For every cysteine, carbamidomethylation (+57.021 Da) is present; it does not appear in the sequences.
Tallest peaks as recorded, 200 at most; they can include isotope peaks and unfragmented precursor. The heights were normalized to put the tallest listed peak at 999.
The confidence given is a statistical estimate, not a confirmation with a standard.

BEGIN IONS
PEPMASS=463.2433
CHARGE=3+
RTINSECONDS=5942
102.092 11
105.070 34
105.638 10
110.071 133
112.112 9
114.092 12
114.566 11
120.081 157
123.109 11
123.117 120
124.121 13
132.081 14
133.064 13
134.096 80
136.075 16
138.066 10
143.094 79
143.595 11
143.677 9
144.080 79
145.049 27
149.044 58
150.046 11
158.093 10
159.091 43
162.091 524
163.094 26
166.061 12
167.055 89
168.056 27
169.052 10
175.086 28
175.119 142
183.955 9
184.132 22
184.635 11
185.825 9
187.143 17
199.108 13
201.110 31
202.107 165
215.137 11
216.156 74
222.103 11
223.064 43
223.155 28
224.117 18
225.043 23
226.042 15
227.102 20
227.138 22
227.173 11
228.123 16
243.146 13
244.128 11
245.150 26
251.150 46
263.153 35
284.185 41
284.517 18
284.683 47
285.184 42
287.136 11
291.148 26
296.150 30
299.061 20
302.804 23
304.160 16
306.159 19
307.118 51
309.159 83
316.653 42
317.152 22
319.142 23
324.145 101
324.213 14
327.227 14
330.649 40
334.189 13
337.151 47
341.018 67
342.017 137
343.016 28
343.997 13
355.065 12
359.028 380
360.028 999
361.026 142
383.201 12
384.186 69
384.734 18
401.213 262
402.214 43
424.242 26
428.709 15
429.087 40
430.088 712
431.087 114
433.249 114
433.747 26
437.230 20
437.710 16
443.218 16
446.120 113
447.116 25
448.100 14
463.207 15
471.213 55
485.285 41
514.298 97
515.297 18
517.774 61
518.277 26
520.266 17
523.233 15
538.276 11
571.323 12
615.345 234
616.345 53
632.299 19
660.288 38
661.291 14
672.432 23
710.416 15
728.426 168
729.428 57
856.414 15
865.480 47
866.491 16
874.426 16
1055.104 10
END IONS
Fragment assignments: y1+ at 175.119, y2+ at 304.160, y3+ at 401.213, y3++ at 201.110, y4+ at 514.298, y5+ at 615.345, y6+ at 728.426, y7+ at 865.480, y7++ at 433.249, b2+ at 337.151, b3+ at 523.233, b4+ at 660.288, b4++ at 330.649, b6+ at 874.426, b6++ at 437.710, y1-NH3+ at 158.093, y2-NH3+ at 287.136, y3-H2O+ at 383.201, y3-NH3+ at 384.186, y6-H2O+ at 710.416, y7-H2O++ at 424.242, y8-NH3++ at 517.774, b2-H2O+ at 319.142, b6-H2O+ at 856.414, b6-H2O++ at 428.709, a1+ at 162.091, a2+ at 309.159, a4+ at 632.299, internal WHL at 437.230, internal FWH at 471.213, internal WHLT at 538.276, immonium H at 110.071, immonium F at 120.081, immonium W at 159.091, a1+ isotope at 163.094, y3+ isotope at 402.214, y7++ isotope at 433.747, y4+ isotope at 515.297, y8-NH3++ isotope at 518.277, y5+ isotope at 616.345, b4+ isotope at 661.291, y6+ isotope at 729.428, y7+ isotope at 866.491
Best candidate: (+42.01)-FFWHLTLPER
Posterior probability: 0.75

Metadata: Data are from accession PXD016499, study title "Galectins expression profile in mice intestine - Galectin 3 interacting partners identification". This sample is of Mus musculus origin. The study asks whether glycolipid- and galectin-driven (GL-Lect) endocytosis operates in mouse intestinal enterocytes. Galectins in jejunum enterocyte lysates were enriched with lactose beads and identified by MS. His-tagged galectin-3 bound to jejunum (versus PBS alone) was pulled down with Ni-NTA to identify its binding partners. Experimental condition: strain: C57BL/6; material: jejunum enterocytes. The digesting enzyme was trypsin. Fragmentation used: HCD.